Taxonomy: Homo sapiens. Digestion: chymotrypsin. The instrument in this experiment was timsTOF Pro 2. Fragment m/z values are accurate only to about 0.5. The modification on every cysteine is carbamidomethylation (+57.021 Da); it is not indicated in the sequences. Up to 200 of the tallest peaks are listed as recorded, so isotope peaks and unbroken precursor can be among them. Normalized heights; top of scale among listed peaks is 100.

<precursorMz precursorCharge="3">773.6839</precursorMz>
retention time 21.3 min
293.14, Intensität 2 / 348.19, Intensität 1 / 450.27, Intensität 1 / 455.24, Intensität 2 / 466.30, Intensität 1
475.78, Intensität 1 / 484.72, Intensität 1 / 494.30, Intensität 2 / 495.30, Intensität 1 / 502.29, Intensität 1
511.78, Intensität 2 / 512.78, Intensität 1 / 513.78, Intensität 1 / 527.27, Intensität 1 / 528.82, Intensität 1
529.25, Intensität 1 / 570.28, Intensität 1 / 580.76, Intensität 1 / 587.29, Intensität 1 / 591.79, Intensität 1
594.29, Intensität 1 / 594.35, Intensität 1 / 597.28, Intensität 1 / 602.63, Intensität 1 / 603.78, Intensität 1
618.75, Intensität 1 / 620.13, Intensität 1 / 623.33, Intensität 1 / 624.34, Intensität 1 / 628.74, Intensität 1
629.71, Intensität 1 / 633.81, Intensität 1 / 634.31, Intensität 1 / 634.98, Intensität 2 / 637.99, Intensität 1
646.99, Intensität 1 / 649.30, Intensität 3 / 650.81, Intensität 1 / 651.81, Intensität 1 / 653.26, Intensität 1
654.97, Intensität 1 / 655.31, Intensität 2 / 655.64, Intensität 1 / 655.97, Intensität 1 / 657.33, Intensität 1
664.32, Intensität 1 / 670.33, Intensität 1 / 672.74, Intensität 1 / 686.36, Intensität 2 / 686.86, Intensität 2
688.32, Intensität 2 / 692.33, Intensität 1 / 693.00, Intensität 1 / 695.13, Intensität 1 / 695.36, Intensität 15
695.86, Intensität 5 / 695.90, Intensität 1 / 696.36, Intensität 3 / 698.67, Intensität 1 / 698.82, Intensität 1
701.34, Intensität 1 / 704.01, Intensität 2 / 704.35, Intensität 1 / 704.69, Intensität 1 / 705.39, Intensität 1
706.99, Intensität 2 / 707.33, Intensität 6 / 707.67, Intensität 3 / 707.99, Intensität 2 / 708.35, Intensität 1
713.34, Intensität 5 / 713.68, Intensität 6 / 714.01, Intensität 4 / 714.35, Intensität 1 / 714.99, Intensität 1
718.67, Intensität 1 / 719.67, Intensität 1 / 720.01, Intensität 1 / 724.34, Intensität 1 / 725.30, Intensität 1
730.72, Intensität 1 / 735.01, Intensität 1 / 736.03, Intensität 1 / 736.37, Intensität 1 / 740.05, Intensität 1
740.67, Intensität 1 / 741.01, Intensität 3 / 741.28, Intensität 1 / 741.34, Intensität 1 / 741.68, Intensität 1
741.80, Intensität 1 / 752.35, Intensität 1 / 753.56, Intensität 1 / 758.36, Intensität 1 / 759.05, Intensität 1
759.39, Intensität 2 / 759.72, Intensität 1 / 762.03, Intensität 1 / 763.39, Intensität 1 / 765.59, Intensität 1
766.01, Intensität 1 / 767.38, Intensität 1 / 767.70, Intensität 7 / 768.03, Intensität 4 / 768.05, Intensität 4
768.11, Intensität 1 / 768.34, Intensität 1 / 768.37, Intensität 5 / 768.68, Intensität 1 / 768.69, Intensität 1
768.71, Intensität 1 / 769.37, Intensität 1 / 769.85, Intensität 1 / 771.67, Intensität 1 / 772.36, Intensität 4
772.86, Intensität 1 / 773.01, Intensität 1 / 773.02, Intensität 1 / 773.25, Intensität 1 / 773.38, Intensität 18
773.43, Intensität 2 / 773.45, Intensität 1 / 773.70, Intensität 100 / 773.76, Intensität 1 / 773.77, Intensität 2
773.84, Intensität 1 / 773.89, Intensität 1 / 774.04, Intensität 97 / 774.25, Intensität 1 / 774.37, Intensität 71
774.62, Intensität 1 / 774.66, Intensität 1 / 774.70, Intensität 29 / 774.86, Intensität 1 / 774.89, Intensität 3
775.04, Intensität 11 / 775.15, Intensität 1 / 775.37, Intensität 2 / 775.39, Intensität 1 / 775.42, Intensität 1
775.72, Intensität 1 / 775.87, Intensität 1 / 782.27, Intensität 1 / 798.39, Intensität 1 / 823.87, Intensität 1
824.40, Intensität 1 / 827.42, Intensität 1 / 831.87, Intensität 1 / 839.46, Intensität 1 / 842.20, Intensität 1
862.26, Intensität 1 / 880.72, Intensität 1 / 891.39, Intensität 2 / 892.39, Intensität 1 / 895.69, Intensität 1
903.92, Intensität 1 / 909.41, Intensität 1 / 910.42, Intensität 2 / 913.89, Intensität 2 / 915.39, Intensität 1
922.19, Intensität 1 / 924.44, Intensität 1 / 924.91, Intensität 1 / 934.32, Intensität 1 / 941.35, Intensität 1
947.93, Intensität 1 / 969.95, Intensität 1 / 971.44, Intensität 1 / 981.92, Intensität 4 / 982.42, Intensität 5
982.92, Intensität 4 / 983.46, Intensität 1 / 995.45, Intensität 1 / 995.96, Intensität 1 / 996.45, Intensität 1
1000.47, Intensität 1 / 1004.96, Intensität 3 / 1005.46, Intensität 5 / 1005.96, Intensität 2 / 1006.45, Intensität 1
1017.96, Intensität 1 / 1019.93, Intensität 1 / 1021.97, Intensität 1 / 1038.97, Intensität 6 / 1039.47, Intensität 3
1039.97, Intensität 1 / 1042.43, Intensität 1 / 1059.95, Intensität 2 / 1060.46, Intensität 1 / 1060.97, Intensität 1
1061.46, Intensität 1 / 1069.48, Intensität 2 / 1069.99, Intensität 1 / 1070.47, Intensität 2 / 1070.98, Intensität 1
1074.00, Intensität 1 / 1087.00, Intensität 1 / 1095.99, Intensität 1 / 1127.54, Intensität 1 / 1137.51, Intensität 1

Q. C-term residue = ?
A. That is tyrosine (Y).

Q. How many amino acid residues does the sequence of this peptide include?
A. It has 20 residues.

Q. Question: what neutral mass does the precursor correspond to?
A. Applying (m/z − 1.00728) × 3 yields 2318.030 Da.

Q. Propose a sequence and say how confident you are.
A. VTGVHEEATEEDIHDKFAEY
Match confidence: secure, 99%

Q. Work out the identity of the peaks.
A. [(293.14, "y2-H2O"), (455.24, "y7^2"), (494.30, "b5"), (495.30, "b5 M+1"), (511.78, "y8^2"), (529.25, "y4"), (623.33, "b6"), (657.33, "y5"), (707.33, "y18^3"), (713.68, "b19^3"), (752.35, "b7"), (767.70, "parent-H2O^3"), (891.39, "y7-H2O"), (892.39, "y7-H2O M+1"), (909.41, "y7"), (924.44, "b9"), (982.42, "y16^2"), (1004.96, "b18^2"), (1059.95, "y18^2"), (1069.48, "b19^2"), (1137.51, "y9")]

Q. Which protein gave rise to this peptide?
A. RNA-binding protein 8A (RBM8A, Q9Y5S9), residues 77 to 96.